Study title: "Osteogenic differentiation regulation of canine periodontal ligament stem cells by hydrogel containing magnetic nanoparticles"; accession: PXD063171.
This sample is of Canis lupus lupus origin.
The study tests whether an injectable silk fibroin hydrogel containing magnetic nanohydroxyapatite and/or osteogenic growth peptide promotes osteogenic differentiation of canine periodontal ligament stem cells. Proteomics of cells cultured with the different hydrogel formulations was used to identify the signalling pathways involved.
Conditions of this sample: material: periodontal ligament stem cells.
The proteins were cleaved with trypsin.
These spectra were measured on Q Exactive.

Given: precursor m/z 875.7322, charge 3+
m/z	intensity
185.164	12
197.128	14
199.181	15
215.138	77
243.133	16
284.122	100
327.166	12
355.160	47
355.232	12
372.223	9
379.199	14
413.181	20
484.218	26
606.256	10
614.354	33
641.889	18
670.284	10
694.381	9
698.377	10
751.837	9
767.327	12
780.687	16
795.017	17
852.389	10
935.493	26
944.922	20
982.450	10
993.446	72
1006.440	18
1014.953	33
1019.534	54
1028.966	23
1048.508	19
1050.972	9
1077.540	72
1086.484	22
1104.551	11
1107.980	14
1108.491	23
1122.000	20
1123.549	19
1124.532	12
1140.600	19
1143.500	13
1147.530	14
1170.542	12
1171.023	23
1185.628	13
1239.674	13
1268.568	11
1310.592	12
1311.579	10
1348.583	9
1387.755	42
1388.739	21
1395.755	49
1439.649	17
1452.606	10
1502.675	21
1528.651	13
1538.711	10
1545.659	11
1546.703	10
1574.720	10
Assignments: no assignments
Call: not identified